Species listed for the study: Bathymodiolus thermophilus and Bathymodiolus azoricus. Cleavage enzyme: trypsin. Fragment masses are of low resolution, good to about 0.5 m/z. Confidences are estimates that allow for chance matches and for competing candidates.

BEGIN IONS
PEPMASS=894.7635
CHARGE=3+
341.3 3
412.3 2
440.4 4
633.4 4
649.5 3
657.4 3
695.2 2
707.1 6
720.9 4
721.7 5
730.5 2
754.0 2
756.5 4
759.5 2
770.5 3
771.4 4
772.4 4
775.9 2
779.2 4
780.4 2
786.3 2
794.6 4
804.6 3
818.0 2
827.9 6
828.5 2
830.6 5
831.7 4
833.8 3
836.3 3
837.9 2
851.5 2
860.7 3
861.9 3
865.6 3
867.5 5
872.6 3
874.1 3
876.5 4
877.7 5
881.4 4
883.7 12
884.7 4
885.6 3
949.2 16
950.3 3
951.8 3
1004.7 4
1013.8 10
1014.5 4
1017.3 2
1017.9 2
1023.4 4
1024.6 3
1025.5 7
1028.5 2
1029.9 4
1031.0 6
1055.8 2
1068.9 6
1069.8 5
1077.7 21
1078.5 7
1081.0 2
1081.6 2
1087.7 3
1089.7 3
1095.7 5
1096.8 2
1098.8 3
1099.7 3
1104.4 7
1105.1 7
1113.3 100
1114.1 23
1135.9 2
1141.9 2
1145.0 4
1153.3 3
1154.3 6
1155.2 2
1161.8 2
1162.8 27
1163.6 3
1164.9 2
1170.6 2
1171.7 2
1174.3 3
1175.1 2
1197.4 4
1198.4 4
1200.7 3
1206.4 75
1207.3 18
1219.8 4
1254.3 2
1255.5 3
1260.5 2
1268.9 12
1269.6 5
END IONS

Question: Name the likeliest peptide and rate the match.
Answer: DGVSVAQEIELENKFENM(+15.99)GAQMVK
Assignment confidence: 0.90
Runners-up: DGVSVAQEIELENKFENMGAQM(+15.99)VK, 0.05

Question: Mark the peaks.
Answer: 633.4 y6, 657.4 b7, 786.3 b8, 883.7 y15-H2O++, 949.2 y16++, 1013.8 y17++, 1023.4 y9, 1024.6 y9 M+1, 1028.5 b10, 1077.7 y18++, 1113.3 y19++, 1162.8 y20++, 1206.4 y21++, 1268.9 b23++

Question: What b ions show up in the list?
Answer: b7, b8, b10 and b23.